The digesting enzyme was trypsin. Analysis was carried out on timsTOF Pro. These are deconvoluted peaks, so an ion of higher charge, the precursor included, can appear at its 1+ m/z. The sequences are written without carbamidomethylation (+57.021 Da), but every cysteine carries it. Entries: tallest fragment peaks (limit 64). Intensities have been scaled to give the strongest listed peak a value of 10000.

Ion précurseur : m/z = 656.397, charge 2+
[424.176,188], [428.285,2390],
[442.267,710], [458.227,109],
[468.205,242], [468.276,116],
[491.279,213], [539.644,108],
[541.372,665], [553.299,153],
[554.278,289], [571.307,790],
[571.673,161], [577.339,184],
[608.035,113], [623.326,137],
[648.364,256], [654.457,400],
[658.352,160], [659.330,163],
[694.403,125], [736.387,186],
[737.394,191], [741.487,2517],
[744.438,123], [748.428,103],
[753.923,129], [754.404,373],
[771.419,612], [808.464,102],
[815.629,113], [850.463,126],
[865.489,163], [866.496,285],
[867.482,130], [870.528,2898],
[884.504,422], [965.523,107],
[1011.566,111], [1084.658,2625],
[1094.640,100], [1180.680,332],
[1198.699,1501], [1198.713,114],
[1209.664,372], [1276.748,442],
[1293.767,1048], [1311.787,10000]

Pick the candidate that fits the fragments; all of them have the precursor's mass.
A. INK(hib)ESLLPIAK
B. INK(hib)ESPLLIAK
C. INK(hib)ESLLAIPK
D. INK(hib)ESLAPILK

Selected: A, INK(hib)ESLLPIAK.

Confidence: high, 90%
Peaks accounted for: 428.285 is y_4 | 541.372 is y_5 | 654.457 is y_6 | 741.487 is y_7 | 870.528 is y_8 | 1084.658 is y_9 | 1198.699 is y_10 | 442.267 is b_3 | 571.307 is b_4 | 658.352 is b_5 | 771.419 is b_6 | 884.504 is b_7 | 491.279 is b_8^2 | 1094.640 is b_9 | 1180.680 is y_10-H2O | 553.299 is b_4-H2O | 554.278 is b_4-NH3 | 754.404 is b_6-NH3 | 866.496 is b_7-H2O | 867.482 is b_7-NH3 | 1311.787 is p